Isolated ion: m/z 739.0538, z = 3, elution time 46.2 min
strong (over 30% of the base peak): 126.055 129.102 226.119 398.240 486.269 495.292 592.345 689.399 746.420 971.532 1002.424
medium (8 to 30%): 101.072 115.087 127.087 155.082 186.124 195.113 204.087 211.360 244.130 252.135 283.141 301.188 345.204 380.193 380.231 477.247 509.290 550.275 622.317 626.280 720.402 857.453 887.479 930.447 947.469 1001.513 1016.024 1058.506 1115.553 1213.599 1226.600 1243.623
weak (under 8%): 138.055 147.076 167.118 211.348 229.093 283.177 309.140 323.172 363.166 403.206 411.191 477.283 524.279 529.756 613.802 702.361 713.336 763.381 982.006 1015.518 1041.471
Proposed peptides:
1. GKPQGPPPQGGNQPQGPPPPPGK isolated at M+1 (90%)
Modified residues: none | Theoretical neutral mass: 2213.1341 Da | Cleavages seen: 12 of 22 | Precursor neutral mass: 2214.140 Da (M+1 peak) | Residues the ladder does not order: G1-K2, Q4-Q9, P14-Q15, P21-K23
Fragment assignments: y3 (301.188), y4 (398.240), y5 (495.292), y6 (592.345), y7 (689.399), y7^2+ (345.204), y8 (746.420), y10 (971.532), y10^2+ (486.269), b2 (186.124), b3 (283.177), b9 (887.479), b11 (1001.513), b12 (1115.553), b13 (1243.623), b13^2+ (622.317), b16^2+ (763.381), y1-H2O (129.102), y4-H2O (380.231), y9-NH3 (857.453), b5-NH3^2+ (226.119), b7-NH3^2+ (323.172), b13-NH3 (1226.600), b13-NH3^2+ (613.802), internal-GP-CO (127.087), internal-GP (155.082), internal-PP-CO (167.118), internal-PP (195.113), internal-GGN (229.093), internal-GPP (252.135), internal-PQG (283.141), internal-PQGP (380.193), internal-PQGPP (477.247), imm. Q (101.072)

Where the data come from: Sample origin: Homo sapiens. Conditions of this sample: material: stimulated saliva; extract: LysC and trypsin digest; method: nano-LC C18 reversed phase, Q Exactive HF, top12 DDA HCD. Precursors were fragmented using HCD.